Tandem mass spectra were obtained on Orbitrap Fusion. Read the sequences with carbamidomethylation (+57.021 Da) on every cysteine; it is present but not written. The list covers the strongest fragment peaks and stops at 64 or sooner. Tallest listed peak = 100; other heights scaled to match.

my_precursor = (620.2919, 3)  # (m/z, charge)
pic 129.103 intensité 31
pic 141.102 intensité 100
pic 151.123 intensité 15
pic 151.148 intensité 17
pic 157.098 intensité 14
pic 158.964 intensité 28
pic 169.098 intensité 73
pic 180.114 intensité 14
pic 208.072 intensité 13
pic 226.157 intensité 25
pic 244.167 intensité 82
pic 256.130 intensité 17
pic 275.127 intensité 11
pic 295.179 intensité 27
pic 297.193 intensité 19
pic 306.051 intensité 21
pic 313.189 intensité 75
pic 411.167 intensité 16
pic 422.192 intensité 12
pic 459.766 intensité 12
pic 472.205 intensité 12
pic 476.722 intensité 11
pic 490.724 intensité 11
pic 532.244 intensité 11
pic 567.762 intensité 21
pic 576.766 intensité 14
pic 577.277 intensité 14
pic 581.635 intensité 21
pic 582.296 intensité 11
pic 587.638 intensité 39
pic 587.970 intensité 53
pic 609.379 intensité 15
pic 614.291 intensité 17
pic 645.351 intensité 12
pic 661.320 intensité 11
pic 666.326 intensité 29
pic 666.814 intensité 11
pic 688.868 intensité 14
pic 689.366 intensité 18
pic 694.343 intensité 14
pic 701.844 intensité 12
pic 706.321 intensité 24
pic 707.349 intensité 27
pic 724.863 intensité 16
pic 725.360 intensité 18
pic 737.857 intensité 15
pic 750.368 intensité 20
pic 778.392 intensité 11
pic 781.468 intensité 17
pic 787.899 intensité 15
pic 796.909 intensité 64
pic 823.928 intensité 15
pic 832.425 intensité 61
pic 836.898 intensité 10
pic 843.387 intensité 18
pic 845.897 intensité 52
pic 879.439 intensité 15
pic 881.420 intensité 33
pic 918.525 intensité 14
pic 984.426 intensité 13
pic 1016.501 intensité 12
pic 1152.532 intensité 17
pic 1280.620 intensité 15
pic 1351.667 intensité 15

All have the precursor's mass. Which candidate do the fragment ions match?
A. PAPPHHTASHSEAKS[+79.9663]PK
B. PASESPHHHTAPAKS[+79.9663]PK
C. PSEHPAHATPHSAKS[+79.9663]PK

B, that is, PASESPHHHTAPAKS[+79.9663]PK.

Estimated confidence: almost certain
Identified fragments:
mz,ion
129.10,y1-H2O
141.10,a2
157.10,y3-H3PO4^2
169.10,b2
226.16,y2-H2O
244.17,y2
256.13,b3
275.13,int(HH)
297.19,int(PAK)
313.19,y3-H3PO4
411.17,y3
422.19,b8^2
459.77,y9-H3PO4^2
472.21,b5
490.72,b9^2
532.24,b10-H2O^2
567.76,b11-H2O^2
576.77,b11^2
577.28,y10^2
587.64,precursor-H3PO4^3
587.97,precursor-H3PO4^3 M+1
609.38,y6-H3PO4
614.29,precursor-H2O^3
645.35,y12-H3PO4^2
688.87,y13-H3PO4^2
689.37,y13-H3PO4^2 M+1
694.34,y12^2
706.32,b7
707.35,y6
724.86,b14^2
725.36,b14^2 M+1
737.86,y13^2
778.39,y7
781.47,y8-H3PO4
796.91,y15-H3PO4^2
832.43,y16-H3PO4^2
836.90,y15-H2O^2
843.39,b8
845.90,y15^2
879.44,y8
881.42,y16^2
918.53,y9-H3PO4
1016.50,y9
1152.53,b11